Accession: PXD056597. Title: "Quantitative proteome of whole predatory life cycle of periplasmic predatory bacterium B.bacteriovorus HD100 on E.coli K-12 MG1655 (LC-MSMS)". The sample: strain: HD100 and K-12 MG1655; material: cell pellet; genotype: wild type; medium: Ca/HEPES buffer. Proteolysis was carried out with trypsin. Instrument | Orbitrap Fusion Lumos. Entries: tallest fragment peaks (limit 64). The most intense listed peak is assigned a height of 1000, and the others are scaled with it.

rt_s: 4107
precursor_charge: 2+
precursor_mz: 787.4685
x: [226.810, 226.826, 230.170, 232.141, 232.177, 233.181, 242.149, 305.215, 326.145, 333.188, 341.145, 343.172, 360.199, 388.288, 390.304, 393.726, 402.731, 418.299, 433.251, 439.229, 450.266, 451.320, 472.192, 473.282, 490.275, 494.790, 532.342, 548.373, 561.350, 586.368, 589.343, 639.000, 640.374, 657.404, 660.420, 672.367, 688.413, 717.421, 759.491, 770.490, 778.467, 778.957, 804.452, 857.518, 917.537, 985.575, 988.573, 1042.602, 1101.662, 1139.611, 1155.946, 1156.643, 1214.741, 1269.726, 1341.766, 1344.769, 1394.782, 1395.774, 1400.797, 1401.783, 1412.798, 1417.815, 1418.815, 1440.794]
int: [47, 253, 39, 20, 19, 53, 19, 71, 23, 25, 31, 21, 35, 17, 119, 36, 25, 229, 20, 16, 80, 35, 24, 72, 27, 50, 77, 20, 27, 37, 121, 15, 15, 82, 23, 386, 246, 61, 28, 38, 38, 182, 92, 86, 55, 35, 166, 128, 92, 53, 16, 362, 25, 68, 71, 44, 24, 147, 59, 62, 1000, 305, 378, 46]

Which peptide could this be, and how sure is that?
[TMTpro]-INGQSIAILQGR
P(correct): 0.99

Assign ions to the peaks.
232.141 -> y2+; 305.215 -> cleaved tag; 343.172 -> y3-NH3+; 360.199 -> y3+; 390.304 -> a1+; 418.299 -> b1+; 473.282 -> y4+; 532.342 -> b2+; 586.368 -> y5+; 640.374 -> y6-NH3+; 657.404 -> y6+; 717.421 -> b4+; 770.490 -> y7+; 778.467 -> precursor-H2O++; 778.957 -> precursor-NH3++; 804.452 -> b5+; 857.518 -> y8+; 917.537 -> b6+; 985.575 -> y9+; 988.573 -> b7+; 1042.602 -> y10+; 1101.662 -> b8+; 1139.611 -> y11-NH3+; 1156.643 -> y11+; 1214.741 -> b9+